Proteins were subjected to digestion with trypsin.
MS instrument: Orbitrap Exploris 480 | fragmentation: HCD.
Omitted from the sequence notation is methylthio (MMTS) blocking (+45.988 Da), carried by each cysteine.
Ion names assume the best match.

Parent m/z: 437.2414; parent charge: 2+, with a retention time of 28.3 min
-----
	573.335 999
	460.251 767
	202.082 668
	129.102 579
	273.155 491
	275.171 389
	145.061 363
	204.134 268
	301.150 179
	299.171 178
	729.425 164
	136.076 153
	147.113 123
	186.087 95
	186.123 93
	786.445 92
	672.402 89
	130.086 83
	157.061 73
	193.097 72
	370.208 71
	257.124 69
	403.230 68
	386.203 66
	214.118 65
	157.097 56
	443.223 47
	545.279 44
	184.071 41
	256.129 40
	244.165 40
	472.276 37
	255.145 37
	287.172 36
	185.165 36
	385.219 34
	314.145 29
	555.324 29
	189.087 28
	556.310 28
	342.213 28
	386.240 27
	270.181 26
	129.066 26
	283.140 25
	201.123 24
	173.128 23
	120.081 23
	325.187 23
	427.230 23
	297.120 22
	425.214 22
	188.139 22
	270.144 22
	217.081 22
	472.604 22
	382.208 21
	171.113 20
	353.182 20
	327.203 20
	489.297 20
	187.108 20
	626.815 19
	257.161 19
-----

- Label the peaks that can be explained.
  y1+ +K: 147.113
y2+ +G: 204.134
y3+ +A: 275.171
y4+ +Q: 403.230
y5+ +G: 460.251
y6+ +L: 573.335
y6++: 287.172
y7+ +V: 672.402
y8+ +G: 729.425
y9+ +G: 786.445
b2+ +SG: 145.061
b3+ +G: 202.082
b4+ +V: 301.150
y1-H2O+: 129.102
y1-NH3+: 130.086
y2-H2O+: 186.123
y2-NH3+: 187.108
y3-H2O+: 257.161
y4-H2O+: 385.219
y4-NH3+: 386.203
y5-NH3+: 443.223
y6-NH3+: 556.310
b3-H2O+: 184.071
b4-H2O+: 283.140
a4+: 273.155
internal-AG: 129.066
internal-GV: 157.097
internal-LG: 171.113
internal-GQ: 186.087
internal-GGV: 214.118
internal-GQA: 257.124
internal-GVL: 270.181
internal-LGQ: 299.171
internal-GQAG: 314.145
internal-GGVL: 327.203
internal-LGQA: 370.208

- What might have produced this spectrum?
  SGGVLGQAGK
Posterior probability: 99%

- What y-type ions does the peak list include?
  y1, y2, y3, y4, y5, y6, y7, y8 and y9.